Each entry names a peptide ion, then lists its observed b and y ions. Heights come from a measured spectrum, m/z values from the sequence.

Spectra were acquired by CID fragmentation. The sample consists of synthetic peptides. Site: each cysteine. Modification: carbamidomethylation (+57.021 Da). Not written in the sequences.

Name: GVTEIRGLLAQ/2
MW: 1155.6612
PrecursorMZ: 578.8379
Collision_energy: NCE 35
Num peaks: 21
218.114 320 y2
258.145 20 b3
331.198 340 y3
387.187 40 b4
413.743 20 b8^2
444.282 30 y4
450.269 20 y8^2
470.285 30 b9^2
500.271 400 b5
501.303 410 y5
505.803 210 b10^2
550.327 90 y10^2
656.373 260 b6
657.404 270 y6
713.394 30 b7
770.488 110 y7
826.478 919 b8
899.531 60 y8
939.562 999 b9
1000.579 50 y9
1010.599 749 b10

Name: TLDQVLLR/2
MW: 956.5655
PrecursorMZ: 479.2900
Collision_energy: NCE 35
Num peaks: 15
175.119 110 y1
215.139 230 b2
288.203 240 y2
330.166 70 b3
372.224 50 y6^2
401.287 280 y3
428.766 140 y7^2
458.225 70 b4
500.355 150 y4
557.293 80 b5
628.414 130 y5
670.377 80 b6
743.441 999 y6
783.461 70 b7
856.525 10 y7

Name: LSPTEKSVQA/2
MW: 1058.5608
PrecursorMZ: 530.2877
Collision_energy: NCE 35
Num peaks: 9
201.123 30 b2
218.114 10 y2
421.735 30 b8^2
430.230 999 y8^2
473.746 30 y9^2
485.764 110 b9^2
661.352 10 y6
842.462 30 b8
859.452 70 y8

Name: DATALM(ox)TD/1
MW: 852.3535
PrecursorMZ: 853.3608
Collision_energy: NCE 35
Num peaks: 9
359.156 30 b4
382.128 190 y3
472.240 230 b5
495.212 260 y4
566.249 130 y5
619.276 999 b6
667.297 390 y6
720.323 729 b7
738.334 10 y7

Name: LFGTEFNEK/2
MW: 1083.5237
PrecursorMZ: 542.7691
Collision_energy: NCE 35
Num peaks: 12
261.160 260 b2
318.181 40 b3
390.198 40 y3
412.693 10 y7^2
419.229 30 b4
486.227 70 y8^2
537.267 50 y4
666.309 90 y5
767.357 60 y6
824.378 999 y7
938.425 20 b8
971.447 60 y8

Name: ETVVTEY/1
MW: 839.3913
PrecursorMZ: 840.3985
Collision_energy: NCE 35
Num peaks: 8
311.124 27 y2
330.166 135 b3
412.171 189 y3
429.234 283 b4
511.240 203 y4
530.282 243 b5
610.308 81 y5
659.325 999 b6

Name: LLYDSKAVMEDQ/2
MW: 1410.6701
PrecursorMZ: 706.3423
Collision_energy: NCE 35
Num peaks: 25
227.175 70 b2
262.103 210 y2
390.239 30 b3
391.146 110 y3
505.266 90 b4
511.727 30 y9^2
522.186 749 y4
575.794 60 b10^2
592.298 120 b5
593.258 230 y10^2
621.255 150 y5
633.308 110 b11^2
649.800 110 y11^2
692.292 210 y6
720.393 80 b6
791.430 130 b7
820.387 70 y7
890.498 999 b8
907.419 160 y8
1021.539 390 b9
1022.446 330 y9
1150.581 380 b10
1185.509 390 y10
1265.608 220 b11
1298.593 10 y11

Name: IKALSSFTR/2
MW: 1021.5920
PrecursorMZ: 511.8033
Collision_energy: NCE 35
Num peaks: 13
175.119 20 y1
242.186 120 b2
276.167 10 y2
313.223 80 b3
423.235 30 y3
426.307 70 b4
455.261 440 y8^2
597.299 290 y5
600.372 10 b6
710.383 240 y6
781.420 999 y7
848.488 10 b8
909.515 10 y8

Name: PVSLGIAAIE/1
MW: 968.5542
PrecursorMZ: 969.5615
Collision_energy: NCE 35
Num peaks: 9
397.245 50 b4
454.266 30 b5
567.350 190 b6
573.324 40 y6
638.387 170 b7
686.408 60 y7
709.424 789 b8
773.440 70 y8
822.508 999 b9